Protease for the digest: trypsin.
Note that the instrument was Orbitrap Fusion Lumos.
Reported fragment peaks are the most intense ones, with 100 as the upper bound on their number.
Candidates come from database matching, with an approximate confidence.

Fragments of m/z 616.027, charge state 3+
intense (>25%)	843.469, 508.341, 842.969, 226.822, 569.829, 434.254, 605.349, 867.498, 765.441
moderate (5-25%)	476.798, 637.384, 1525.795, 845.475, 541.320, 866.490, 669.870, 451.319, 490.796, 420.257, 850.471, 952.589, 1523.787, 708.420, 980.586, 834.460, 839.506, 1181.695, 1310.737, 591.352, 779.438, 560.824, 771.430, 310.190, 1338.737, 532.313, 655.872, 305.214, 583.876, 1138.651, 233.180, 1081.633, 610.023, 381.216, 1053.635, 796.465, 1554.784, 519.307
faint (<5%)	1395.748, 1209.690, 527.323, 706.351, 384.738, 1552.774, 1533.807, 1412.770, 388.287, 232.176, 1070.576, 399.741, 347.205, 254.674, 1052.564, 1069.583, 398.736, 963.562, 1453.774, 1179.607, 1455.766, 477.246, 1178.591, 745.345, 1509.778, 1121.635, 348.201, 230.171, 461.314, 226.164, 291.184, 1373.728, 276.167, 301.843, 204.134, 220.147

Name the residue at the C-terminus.
Residue: lysine (K).

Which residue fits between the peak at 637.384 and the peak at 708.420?
The match is alanine (A): gap 71.036, residue mass 71.037.

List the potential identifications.
(tmtpro)-RYTAAITGAEGK(tmtpro) (prob. 99%)

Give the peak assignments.
226.164 [y1(2+)] | 254.674 [y2(2+)] | 305.214 [cleaved tag] | 310.190 [y3-H2O(2+)] | 398.736 [b4(2+)] | 434.254 [b5(2+)] | 451.319 [y1] | 461.314 [b1] | 490.796 [b6(2+)] | 508.341 [y2] | 532.313 [b7-H2O(2+)] | 541.320 [b7(2+)] | 560.824 [b8-H2O(2+)] | 569.829 [b8(2+)] | 605.349 [b9(2+)] | 610.023 [precursor-H2O(3+)] | 637.384 [y3] | 669.870 [b10(2+)] | 708.420 [y4] | 765.441 [y5] | 779.438 [b4-NH3] | 796.465 [b4] | 839.506 [a5] | 850.471 [b5-NH3] | 866.490 [y6] | 867.498 [b5] | 952.589 [a6] | 963.562 [b6-NH3] | 980.586 [b6] | 1053.635 [a7] | 1081.633 [b7] | 1138.651 [b8] | 1181.695 [a9] | 1209.690 [b9] | 1310.737 [a10] | 1338.737 [b10] | 1395.748 [b11]

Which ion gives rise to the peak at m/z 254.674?
The ion observed at m/z 254.674 is y2(2+). It represents the last 2 residues (GK), charge 2+.

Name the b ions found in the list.
b1, b4, b5, b6, b7, b8, b9, b10 and b11.